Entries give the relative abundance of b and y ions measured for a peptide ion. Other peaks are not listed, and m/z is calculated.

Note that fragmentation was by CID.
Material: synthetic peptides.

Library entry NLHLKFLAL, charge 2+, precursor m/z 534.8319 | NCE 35
421.268; 10000 [y7(2+)]
469.285; 5732 [b8(2+)]
477.810; 2666 [y8(2+)]
478.277; 2666 [b4]
704.471; 2191 [y6]
841.529; 1602 [y7]
866.525; 1556 [b7]
433.766; 1448 [b7(2+)]
365.193; 1351 [b3]
591.386; 1174 [y5]
203.139; 986 [y2]
937.562; 673 [b8]
606.372; 459 [b5]
228.134; 331 [b2]
753.441; 293 [b6]
316.223; 271 [y3]
463.292; 250 [y4]
377.224; 78 [b6(2+)]
954.614; 31 [y8]
296.197; 10 [y5(2+)]
239.642; 5 [b4(2+)]

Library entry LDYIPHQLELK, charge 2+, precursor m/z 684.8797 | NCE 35
864.494; 10000 [y7]
392.182; 3008 [b3]
570.824; 1782 [y9(2+)]
432.751; 842 [y7(2+)]
505.266; 818 [b4]
1109.563; 626 [b9]
977.578; 511 [y8]
1222.647; 301 [b10]
628.338; 262 [y10(2+)]
767.441; 231 [y6]
260.197; 229 [y2]
630.382; 221 [y5]
867.436; 219 [b7]
489.293; 216 [y8(2+)]
502.324; 183 [y4]
1140.641; 171 [y9]
980.520; 141 [b8]
229.118; 137 [b2]
739.377; 126 [b6]
384.224; 114 [y6(2+)]
389.239; 93 [y3]
602.318; 63 [b5]
434.222; 33 [b7(2+)]
1255.668; 28 [y10]
555.285; 28 [b9(2+)]
490.764; 11 [b8(2+)]
370.192; 5 [b6(2+)]

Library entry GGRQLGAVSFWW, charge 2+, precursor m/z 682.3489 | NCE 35
739.421; 10000 [b8]
580.304; 8643 [b11(2+)]
973.521; 7168 [b10]
625.277; 4639 [y4]
625.327; 4639 [y10(2+)]
391.176; 4619 [y2]
1159.601; 3030 [b11]
653.838; 2620 [y11(2+)]
640.353; 2615 [b7]
826.453; 2405 [b9]
512.294; 1514 [b5]
724.345; 1494 [y5]
538.245; 1018 [y3]
852.404; 919 [y7]
569.315; 679 [b6]
487.264; 444 [b10(2+)]
795.382; 432 [y6]
399.210; 379 [b4]
205.097; 326 [y1]
965.488; 292 [y8]
271.151; 164 [b3]
1093.547; 154 [y9]
285.161; 71 [b6(2+)]
413.730; 61 [b9(2+)]
370.214; 52 [b8(2+)]
1249.648; 3 [y10]

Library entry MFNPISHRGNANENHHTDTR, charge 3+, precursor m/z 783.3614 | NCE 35
1036.959; 10000 [b18(2+)]
276.167; 2396 [y2]
766.359; 1387 [y6]
979.445; 1008 [b17(2+)]
629.300; 594 [y5]
873.394; 593 [y15(2+)]
734.841; 449 [b13(2+)]
929.936; 288 [y16(2+)]
928.922; 279 [b16(2+)]
391.194; 231 [y3]
393.159; 229 [b3]
492.241; 224 [y4]
492.248; 224 [b8(2+)]
880.402; 202 [y7]
603.296; 192 [b5]
829.878; 184 [y14(2+)]
490.212; 156 [b4]
279.116; 152 [b2]
1109.018; 145 [y19(2+)]
562.247; 131 [y9(2+)]
827.387; 116 [b7]
683.298; 115 [y12(2+)]
1087.483; 114 [b19(2+)]
983.488; 105 [b8]
860.392; 100 [b15(2+)]
577.780; 98 [b10(2+)]
670.320; 92 [b12(2+)]
440.705; 92 [y7(2+)]
1365.589; 78 [y12]
414.197; 74 [b7(2+)]
613.298; 66 [b11(2+)]
654.787; 64 [y11(2+)]
1468.675; 63 [b13]
791.863; 61 [b14(2+)]
505.226; 58 [y8(2+)]
1582.718; 57 [b14]
1123.488; 55 [y9]
1009.445; 52 [y8]
1339.632; 52 [b12]
1154.552; 51 [b10]
315.154; 47 [y5(2+)]
1194.525; 46 [y10]
383.683; 36 [y6(2+)]
1719.777; 33 [b15]
1225.589; 31 [b11]
1308.568; 21 [y11]

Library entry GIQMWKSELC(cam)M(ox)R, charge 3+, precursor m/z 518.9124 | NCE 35
628.783; 10000 [y9(2+)]
692.812; 8071 [y10(2+)]
563.263; 2366 [y8(2+)]
299.171; 1741 [b3]
482.185; 1445 [y3]
595.269; 1077 [y4]
480.734; 1016 [b8(2+)]
171.113; 904 [b2]
430.212; 636 [b4]
811.344; 581 [y6]
616.291; 577 [b5]
537.276; 453 [b9(2+)]
298.138; 422 [y4(2+)]
617.291; 322 [b10(2+)]
960.461; 258 [b8]
372.697; 235 [b6(2+)]
416.213; 207 [b7(2+)]
724.312; 186 [y5]
322.154; 177 [y2]
241.596; 130 [y3(2+)]
744.386; 125 [b6]
362.659; 116 [y5(2+)]
831.418; 96 [b7]
690.809; 72 [b11(2+)]
175.119; 59 [y1]
1073.545; 31 [b9]
749.354; 23 [y11(2+)]
939.439; 10 [y7]
161.581; 1 [y2(2+)]

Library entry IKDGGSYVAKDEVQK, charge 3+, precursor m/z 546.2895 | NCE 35
640.828; 10000 [y12(2+)]
762.389; 7557 [y14(2+)]
503.282; 4239 [y4]
746.404; 2778 [y6]
242.186; 2617 [b2]
618.309; 2306 [y5]
817.441; 2246 [y7]
632.314; 1150 [b12(2+)]
357.213; 1138 [b3]
409.224; 1081 [y7(2+)]
745.878; 1053 [b14(2+)]
891.457; 925 [b9]
540.290; 918 [y9(2+)]
820.420; 877 [b8]
721.352; 861 [b7]
612.317; 837 [y11(2+)]
374.240; 829 [y3]
916.510; 664 [y8]
567.793; 660 [b11(2+)]
681.849; 643 [b13(2+)]
510.280; 548 [b10(2+)]
458.759; 355 [y8(2+)]
275.171; 306 [y2]
373.706; 284 [y6(2+)]
583.806; 274 [y10(2+)]
410.714; 181 [b8(2+)]
446.232; 168 [b9(2+)]
558.288; 138 [b6]
1079.573; 129 [y9]
1134.579; 100 [b11]
414.235; 82 [b4]
361.179; 61 [b7(2+)]
471.256; 58 [b5]
1019.552; 51 [b10]
1166.605; 26 [y10]
252.145; 20 [y4(2+)]
1280.648; 19 [y12]
1362.690; 8 [b13]
1263.622; 8 [b12]
207.621; 6 [b4(2+)]
179.110; 5 [b3(2+)]

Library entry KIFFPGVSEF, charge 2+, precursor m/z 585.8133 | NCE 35
635.304; 10000 [y6]
536.323; 9844 [b4]
789.466; 7686 [b7]
782.372; 5771 [y7]
389.255; 3843 [b3]
1005.540; 3752 [b9]
382.161; 3052 [y3]
503.274; 1814 [b9(2+)]
876.498; 1155 [b8]
929.440; 596 [y8]
633.376; 356 [b5]
538.251; 329 [y5]
166.086; 280 [y1]
295.129; 259 [y2]
242.186; 211 [b2]
690.397; 195 [b6]
481.229; 155 [y4]
395.237; 114 [b7(2+)]
438.753; 106 [b8(2+)]
317.192; 21 [b5(2+)]
1042.524; 15 [y9]

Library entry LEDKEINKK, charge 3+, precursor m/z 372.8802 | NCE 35
437.753; 10000 [y7(2+)]
502.275; 6387 [y8(2+)]
502.335; 6387 [y4]
243.134; 3911 [b2]
380.240; 795 [y6(2+)]
251.671; 560 [y4(2+)]
389.251; 519 [y3]
485.764; 483 [b8(2+)]
358.161; 331 [b3]
486.256; 319 [b4]
615.298; 308 [b5]
728.383; 286 [b6]
147.113; 249 [y1]
631.377; 172 [y5]
316.192; 117 [y5(2+)]
421.716; 106 [b7(2+)]
364.695; 103 [b6(2+)]
275.208; 82 [y2]
308.153; 67 [b5(2+)]
195.129; 57 [y3(2+)]
842.425; 36 [b7]
138.108; 10 [y2(2+)]
759.472; 6 [y6]

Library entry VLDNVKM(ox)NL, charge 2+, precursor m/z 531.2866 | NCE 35
849.413; 10000 [y7]
521.275; 5923 [y4]
465.739; 3516 [b8(2+)]
541.298; 3459 [b5]
213.160; 2820 [b2]
734.387; 2297 [y6]
442.230; 1765 [b4]
481.752; 1738 [y8(2+)]
328.187; 1443 [b3]
620.344; 1313 [y5]
816.428; 1244 [b7]
425.210; 994 [y7(2+)]
930.471; 855 [b8]
393.180; 809 [y3]
246.145; 501 [y2]
962.498; 428 [y8]
669.393; 374 [b6]
408.718; 302 [b7(2+)]
367.697; 30 [y6(2+)]
261.141; 13 [y4(2+)]